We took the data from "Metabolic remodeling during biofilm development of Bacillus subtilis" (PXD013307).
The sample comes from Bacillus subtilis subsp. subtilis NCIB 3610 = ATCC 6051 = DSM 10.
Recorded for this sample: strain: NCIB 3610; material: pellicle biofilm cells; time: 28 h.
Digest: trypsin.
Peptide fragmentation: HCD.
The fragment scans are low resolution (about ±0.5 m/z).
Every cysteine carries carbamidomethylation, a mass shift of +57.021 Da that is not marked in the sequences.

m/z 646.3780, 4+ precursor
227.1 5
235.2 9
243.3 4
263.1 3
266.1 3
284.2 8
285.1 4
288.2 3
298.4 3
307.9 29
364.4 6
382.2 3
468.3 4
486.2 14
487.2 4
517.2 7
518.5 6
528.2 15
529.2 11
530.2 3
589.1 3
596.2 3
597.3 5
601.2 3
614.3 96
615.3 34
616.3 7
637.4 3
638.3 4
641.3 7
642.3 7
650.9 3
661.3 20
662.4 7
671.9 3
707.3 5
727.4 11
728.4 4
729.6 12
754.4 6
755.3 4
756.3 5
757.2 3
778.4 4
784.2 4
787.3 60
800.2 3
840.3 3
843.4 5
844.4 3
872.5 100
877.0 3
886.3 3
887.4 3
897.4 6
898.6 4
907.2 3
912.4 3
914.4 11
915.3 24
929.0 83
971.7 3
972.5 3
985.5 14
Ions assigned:
| m/z | ion |
|---|---|
| 307.9 | y5^2 |
| 517.2 | y4 |
| 528.2 | b4-18 |
| 597.3 | y5-17 |
| 614.3 | y5 |
| 615.3 | y5 isotope |
| 661.3 | b5 |
| 662.4 | b5 isotope |
| 671.9 | b11^2 |
| 727.4 | y6 |
| 728.4 | y6 isotope |
| 729.6 | b12^2 |
| 756.3 | b6-18 |
| 787.3 | b13^2 |
| 843.4 | b14^2 |
| 897.4 | y8 |
| 898.6 | y8 isotope |
| 929.0 | b16^2 |
| 985.5 | b17^2 |
Putative peptide: RIIYDLRPMALDDLGLIPTLRK, 0.99
PTMs: none
Explained intensity: 56%
Precursor neutral mass: 2581.483 Da